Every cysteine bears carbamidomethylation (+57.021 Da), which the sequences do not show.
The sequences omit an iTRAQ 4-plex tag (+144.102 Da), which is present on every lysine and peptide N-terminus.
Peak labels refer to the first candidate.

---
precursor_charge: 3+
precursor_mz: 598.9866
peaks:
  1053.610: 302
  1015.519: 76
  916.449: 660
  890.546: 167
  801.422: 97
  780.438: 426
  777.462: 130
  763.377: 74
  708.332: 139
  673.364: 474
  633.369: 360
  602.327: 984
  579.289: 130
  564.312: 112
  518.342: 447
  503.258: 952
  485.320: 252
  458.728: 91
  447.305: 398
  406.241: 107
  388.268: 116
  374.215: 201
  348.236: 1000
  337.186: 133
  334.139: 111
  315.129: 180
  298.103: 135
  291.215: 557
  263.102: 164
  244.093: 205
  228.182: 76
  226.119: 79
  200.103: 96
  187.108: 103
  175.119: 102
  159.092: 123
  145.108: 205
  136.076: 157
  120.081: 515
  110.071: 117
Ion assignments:
291.215 y1
348.236 y2
447.305 y3
518.342 y4
633.369 y5
780.438 y6
374.215 b3
503.258 b4
602.327 b5
673.364 b6
801.422 b7
916.449 b8
1015.519 b9
200.103 AQ internal
244.093 QD internal
263.102 FD internal
315.129 AQD internal
334.139 FDA internal
120.081 imm(F)
145.108 intact tag
ID: SAAEVAQDVFDAVGK
Match confidence: secure, 99%
Modifications: only the fixed ones
Elemental formula: C73[13C]6H127N19[15N]2O26
Error: -1.3 ppm
Intensity explained: 75%
Cleavages seen: 12 of 14
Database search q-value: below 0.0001
Species: Mus musculus
Measured neutral mass: 1793.938 Da

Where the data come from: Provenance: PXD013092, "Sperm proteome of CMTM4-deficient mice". Material from Mus musculus was analysed. Experimental condition: material: sperm; itraq mix: Cmtm4 knockout and wild type. Proteolysis: trypsin. MS used: Q Exactive.